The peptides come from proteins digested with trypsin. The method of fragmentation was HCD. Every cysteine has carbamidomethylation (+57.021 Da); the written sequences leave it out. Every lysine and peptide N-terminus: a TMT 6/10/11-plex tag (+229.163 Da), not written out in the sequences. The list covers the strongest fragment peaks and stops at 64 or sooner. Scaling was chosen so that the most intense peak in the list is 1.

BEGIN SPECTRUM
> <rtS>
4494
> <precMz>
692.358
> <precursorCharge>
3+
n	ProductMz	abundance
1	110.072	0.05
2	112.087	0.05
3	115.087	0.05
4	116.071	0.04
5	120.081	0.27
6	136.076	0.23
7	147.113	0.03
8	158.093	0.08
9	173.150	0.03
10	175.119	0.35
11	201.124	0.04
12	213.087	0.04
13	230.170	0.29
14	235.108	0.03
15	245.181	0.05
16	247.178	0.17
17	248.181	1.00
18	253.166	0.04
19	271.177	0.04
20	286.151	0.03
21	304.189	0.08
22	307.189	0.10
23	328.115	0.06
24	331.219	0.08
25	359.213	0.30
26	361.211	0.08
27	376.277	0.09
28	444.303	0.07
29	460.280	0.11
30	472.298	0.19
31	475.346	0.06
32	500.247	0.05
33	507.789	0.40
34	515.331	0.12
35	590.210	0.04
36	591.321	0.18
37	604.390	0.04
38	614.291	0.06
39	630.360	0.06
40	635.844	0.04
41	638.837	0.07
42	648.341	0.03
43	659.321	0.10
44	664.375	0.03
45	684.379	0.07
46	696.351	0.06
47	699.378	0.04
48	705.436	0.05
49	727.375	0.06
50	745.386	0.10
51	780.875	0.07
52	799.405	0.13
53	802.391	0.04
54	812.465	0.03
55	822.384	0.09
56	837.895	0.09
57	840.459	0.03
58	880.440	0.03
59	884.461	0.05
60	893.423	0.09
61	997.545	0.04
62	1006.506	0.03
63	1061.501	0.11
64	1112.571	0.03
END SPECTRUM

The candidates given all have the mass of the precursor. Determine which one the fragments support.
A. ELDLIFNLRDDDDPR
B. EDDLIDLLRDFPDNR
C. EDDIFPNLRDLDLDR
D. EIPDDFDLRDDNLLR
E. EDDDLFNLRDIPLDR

Answer: D

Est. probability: 0.99
Peak identities: y1 (175.119), y4 (515.331), y5 (630.360), y6 (745.386), y8²⁺ (507.789), y10²⁺ (638.837), y11²⁺ (696.351), y13²⁺ (802.391), b1 (359.213), b2 (472.298), b4 (684.379), b5 (799.405), b7 (1061.501), b11²⁺ (780.875), b12²⁺ (837.895), y1-NH3 (158.093), y2-NH3 (271.177), y6-H2O (727.375), y7-NH3 (884.461), y8-NH3 (997.545), y9-NH3 (1112.571), a1 (331.219), a2 (444.303), int(PD) (213.087), int(PDD) (328.115), int(DLRD) (500.247), int(PDDFD) (590.210), immonium R-NH3 (112.087), immonium F (120.081), cleaved tag (230.170)